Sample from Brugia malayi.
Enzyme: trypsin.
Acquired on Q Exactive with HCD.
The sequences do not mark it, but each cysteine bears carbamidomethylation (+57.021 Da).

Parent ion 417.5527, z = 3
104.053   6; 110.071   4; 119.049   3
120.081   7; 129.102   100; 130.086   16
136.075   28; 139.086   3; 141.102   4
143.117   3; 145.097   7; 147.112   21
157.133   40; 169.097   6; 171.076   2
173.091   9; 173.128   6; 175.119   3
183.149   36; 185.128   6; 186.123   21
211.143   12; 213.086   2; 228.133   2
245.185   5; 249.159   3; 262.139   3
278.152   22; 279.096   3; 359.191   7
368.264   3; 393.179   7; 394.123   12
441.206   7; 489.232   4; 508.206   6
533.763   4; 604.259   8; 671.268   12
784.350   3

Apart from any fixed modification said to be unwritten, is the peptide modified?
No reportable modification.

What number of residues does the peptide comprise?
Length: 11 residues.

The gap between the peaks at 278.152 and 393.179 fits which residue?
The match is aspartate (D): gap 115.027, residue mass 115.027.

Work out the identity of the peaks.
- immonium M, 104.053
- y1-H2O, 129.102
- y1-NH3, 130.086
- immonium Y, 136.075
- y1, 147.112
- a2, 157.133
- b2, 185.128
- y2, 278.152
- y3, 393.179
- int(YDD), 394.123
- y7++, 441.206
- int(PIYD), 489.232
- y4, 508.206
- y9++, 533.763
- int(PIYDD), 604.259
- y5, 671.268
- y6, 784.350

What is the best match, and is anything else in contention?
ALGKPIYDDMK
Probability correct: 99%
Close rivals: -

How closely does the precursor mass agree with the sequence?
Since the calculated m/z is 417.5532, the error works out to -1.1 ppm.